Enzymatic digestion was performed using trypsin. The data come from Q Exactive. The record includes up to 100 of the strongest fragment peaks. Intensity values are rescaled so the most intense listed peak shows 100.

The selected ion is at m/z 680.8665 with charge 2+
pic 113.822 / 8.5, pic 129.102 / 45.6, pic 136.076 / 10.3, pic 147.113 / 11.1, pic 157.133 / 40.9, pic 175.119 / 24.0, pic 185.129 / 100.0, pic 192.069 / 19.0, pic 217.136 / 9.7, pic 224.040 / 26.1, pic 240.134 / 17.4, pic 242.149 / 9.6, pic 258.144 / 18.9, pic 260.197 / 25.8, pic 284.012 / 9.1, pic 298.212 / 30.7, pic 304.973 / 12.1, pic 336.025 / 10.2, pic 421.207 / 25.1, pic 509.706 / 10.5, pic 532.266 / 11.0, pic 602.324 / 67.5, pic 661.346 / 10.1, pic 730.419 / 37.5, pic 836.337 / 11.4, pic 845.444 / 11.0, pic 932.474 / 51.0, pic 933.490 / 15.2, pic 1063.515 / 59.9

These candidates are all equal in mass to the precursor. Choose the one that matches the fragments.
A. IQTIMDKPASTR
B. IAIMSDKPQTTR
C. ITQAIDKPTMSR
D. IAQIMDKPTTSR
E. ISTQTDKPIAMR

Final answer: B, IAIMSDKPQTTR. How many b and y ions does each candidate match? 2 for A, 9 for B, 1 for C, 2 for D and 1 for E.

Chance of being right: 99%
Explained peaks: [(157.133, "a2"), (175.119, "y1"), (185.129, "b2"), (298.212, "b3"), (532.266, "y9 2+"), (602.324, "y5"), (730.419, "y6"), (845.444, "y7"), (932.474, "y8"), (1063.515, "y9")]